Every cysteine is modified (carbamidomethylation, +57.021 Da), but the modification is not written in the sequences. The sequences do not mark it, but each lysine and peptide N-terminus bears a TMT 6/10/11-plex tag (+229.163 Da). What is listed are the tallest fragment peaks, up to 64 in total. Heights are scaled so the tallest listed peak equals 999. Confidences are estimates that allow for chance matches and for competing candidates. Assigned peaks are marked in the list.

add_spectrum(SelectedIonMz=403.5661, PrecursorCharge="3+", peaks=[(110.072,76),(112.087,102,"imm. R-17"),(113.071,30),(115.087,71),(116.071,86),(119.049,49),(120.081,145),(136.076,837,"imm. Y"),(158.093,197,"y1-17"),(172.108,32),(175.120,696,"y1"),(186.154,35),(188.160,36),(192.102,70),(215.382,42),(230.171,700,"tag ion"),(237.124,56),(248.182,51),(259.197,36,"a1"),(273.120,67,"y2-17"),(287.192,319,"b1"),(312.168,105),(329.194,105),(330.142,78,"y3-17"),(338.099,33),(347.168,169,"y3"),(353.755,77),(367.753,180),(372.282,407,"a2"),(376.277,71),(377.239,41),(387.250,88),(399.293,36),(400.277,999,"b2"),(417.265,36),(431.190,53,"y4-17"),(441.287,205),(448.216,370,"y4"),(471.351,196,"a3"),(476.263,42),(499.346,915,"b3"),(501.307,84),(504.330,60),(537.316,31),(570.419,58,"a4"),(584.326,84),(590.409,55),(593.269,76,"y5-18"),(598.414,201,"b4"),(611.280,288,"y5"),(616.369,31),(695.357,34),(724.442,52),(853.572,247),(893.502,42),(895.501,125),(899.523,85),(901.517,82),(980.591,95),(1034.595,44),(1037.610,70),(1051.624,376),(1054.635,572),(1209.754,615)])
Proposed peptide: GIVVYTGDR
Confidence in the match: very strong, 99%
Alternative assignments: none
Cleavages seen: 7 of 8
Protein: Sodium/potassium-transporting ATPase subunit alpha-1 (ATP1A1, P05023)
Taxon: Homo sapiens
Measured neutral mass: 1207.676 Da
Stretches of unproven order: G7-D8

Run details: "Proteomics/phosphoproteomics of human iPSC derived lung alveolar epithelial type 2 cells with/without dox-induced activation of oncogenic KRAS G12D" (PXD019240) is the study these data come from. Sample species: Homo sapiens. The sample: strain: iPSC line with NKX2-1 GFP and SFTPC tdTomato reporters; material: iPSC-derived alveolar epithelial type 2 cells; genotype: doxycycline-inducible KRAS G12D in AAVS1; extract: whole proteome; tmt mix: doxycycline vs vehicle. Protein cleavage by trypsin. The spectra were recorded on Q Exactive HF-X. The peak lists were processed by MaxQuant, which moves fragments of known charge to their 1+ m/z.